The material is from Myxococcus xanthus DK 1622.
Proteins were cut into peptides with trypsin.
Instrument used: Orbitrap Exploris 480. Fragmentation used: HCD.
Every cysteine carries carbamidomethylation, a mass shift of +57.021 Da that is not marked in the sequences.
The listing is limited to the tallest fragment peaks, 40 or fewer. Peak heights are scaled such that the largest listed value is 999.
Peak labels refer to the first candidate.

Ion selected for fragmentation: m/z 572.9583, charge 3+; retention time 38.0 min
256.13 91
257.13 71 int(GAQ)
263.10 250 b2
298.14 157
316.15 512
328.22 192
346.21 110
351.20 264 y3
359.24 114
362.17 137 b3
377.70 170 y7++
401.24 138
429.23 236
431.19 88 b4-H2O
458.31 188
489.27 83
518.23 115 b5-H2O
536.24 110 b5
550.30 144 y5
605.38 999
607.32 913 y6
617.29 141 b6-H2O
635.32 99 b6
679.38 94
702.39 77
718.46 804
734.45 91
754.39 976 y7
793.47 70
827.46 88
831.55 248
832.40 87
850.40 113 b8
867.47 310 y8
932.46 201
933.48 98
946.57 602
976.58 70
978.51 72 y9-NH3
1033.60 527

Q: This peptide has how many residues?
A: 16 residues in total.

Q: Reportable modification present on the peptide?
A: Modifications to report: none.

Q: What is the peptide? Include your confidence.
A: FDVSSVSQLFGAQFGK (99%)
Probable second peptide in the scan: LSDLLFVLAR, 2+, precursor 573.84. Ions: 316.15: b3; 359.24: y3; 429.23: b4; 458.31: y4; 605.38: y5; 718.46: y6; 831.55: y7; 946.57: y8; 1033.60: y9